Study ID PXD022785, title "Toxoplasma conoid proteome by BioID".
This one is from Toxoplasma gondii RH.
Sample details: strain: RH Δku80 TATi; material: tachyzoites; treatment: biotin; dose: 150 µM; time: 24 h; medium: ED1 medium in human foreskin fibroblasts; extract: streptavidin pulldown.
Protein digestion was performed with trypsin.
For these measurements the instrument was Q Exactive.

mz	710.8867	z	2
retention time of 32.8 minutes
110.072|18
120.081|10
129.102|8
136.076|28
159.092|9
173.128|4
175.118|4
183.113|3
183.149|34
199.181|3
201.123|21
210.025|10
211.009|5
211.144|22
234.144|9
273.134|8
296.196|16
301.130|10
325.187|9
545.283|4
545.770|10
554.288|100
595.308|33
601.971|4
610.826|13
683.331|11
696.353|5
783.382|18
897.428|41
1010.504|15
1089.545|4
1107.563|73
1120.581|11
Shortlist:
#1 LSIPLNSTPYTSK (99%)
Molecular formula: C64H105N15O21
Calculated monoisotopic mass: 1419.7609 Da
Mass error: -1.5 ppm
Backbone bonds with an ion: 8 of 12
Protein: RNA helicase (BN1205_022010, B6KK38)
Residues: 659-671
Fragment matches:
234.144	y2
595.308	y5
696.353	y6
783.382	y7
897.428	y8
1010.504	y9
1107.563	y10
554.288	y10^2+
610.826	y11^2+
201.123	b2
129.102	y1-H2O
1089.545	y10-H2O
545.283	y10-H2O^2+
545.770	y10-NH3^2+
183.113	b2-H2O
296.196	b3-H2O
173.128	a2
183.149	IP-CO internal
211.144	IP internal
325.187	PLN internal
136.076	imm. Y